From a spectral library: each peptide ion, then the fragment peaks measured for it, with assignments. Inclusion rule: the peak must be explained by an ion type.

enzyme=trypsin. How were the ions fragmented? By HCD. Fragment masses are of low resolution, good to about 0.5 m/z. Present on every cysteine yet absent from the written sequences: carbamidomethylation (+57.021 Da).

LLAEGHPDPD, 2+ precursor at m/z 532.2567
-----
pk 199.15 100 <a2>
pk 231.07 79 <y2>
pk 837.28 39 <y8>
pk 110.07 34 <immonium H>
pk 443.15 30 <y4>
pk 227.12 28 <b2>
pk 637.28 15 <y6>
pk 766.20 11 <y7>
pk 346.01 8 <y3>
pk 562.20 7 <y5-H2O>
pk 950.40 7 <y9>
-----
Match confidence: 99%

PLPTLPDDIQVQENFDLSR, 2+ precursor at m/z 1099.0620
-----
pk 1675.82 100 <y14>
pk 1676.78 79 <y14 13C>
pk 1235.58 32 <y10>
pk 1008.49 31 <y8>
pk 1107.55 30 <y9>
pk 183.17 25 <a2>
pk 1348.69 24 <y11>
pk 211.09 22 <b2>
pk 1463.72 20 <y12>
pk 375.22 18 <y3>
pk 409.22 18 <b4>
pk 880.43 14 <y7>
pk 1349.68 14 <y11 13C>
pk 1658.67 14 <y14-NH3>
pk 751.32 12 <y6>
pk 1108.50 12 <y9 13C>
pk 391.18 11 <b4-H2O>
pk 1236.60 10 <y10 13C>
pk 1009.53 9 <y8 13C>
pk 494.30 8 <a5>
pk 1218.62 8 <y10-NH3>
pk 1986.84 8 <y17>
pk 1464.69 8 <y12 13C>
pk 637.28 7 <y5>
pk 504.32 7 <b5-H2O>
pk 1788.92 7 <y15>
pk 1219.50 6 <y10-NH3 13C>
pk 1578.73 6 <y13>
pk 838.34 6 <y14++>
pk 522.25 5 <b5>
pk 1987.90 5 <y17 13C>
pk 752.37 4 <y6 13C>
pk 990.45 4 <y8-H2O>
pk 1217.59 4 <y10-H2O>
pk 262.13 4 <y2>
pk 1657.79 4 <y14-H2O>
pk 490.18 3 <y4>
pk 881.50 3 <y7 13C>
-----
Match confidence: 95%